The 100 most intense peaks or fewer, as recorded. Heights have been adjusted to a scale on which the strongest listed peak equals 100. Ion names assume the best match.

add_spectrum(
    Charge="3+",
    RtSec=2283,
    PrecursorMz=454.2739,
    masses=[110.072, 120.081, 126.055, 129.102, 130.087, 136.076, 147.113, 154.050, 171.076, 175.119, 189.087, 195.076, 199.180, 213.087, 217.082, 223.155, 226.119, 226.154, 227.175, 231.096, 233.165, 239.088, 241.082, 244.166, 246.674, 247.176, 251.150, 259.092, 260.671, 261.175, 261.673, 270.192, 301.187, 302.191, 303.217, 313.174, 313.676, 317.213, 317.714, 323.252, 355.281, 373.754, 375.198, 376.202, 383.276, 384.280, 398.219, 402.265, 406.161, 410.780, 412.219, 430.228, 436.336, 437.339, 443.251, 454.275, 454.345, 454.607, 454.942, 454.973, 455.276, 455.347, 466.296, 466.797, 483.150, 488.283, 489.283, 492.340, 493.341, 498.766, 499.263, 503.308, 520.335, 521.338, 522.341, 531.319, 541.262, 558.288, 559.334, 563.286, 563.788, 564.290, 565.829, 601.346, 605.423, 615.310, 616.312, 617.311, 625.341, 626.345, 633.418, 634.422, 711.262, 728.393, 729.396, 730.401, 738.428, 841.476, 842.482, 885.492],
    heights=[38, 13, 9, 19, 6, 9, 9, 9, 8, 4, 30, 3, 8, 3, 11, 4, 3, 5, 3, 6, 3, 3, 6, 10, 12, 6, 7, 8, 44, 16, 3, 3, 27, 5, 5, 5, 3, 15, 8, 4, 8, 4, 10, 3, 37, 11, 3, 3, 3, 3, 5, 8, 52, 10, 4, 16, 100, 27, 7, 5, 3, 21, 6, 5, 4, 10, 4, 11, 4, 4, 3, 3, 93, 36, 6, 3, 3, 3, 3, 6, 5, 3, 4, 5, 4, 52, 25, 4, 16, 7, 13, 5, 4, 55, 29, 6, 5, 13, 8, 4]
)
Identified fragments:
* 147.113 = y1 +K
* 244.166 = y2 +P
* 301.187 = y3 +G
* 430.228 = y4 +E
* 558.288 = y5 +Q
* 615.310 = y6 +G
* 728.393 = y7 +L
* 841.476 = y8 +L
* 270.192 = b2 +RI
* 383.276 = b3 +L
* 520.335 = b4 +H
* 260.671 = b4²⁺
* 633.418 = b5 +L
* 317.213 = b5²⁺
* 373.754 = b6²⁺ +L
* 402.265 = b7²⁺ +G
* 466.296 = b8²⁺ +Q
* 129.102 = y1-H2O
* 130.087 = y1-NH3
* 226.154 = y2-H2O
* 412.219 = y4-H2O
* 541.262 = y5-NH3
* 503.308 = b4-NH3
* 355.281 = a3
* 492.340 = a4
* 605.423 = a5
* 454.275 = parent³⁺
* 199.180 = int IL-CO
* 223.155 = int LH-CO
* 227.175 = int IL
* 251.150 = int LH
* 110.072 = imm. H
* 261.175 = b4²⁺ 13C
* 261.673 = b4²⁺ 13C2
* 302.191 = y3 13C
* 317.714 = b5²⁺ 13C
* 384.280 = b3 13C
* 466.797 = b8²⁺ 13C
* 493.341 = a4 13C
* 521.338 = b4 13C
* 522.341 = b4 13C2
* 616.312 = y6 13C
* 617.311 = y6 13C2
* 634.422 = b5 13C
* 729.396 = y7 13C
* 730.401 = y7 13C2
* 842.482 = y8 13C
Peptide call: RILHLLGQEGPK 0.99
Intensity explained: 58% | Cleavages seen: 10 of 11 | Precursor neutral mass: 1359.800 Da

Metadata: Sample: Homo sapiens. The technique used to fragment the peptides was HCD.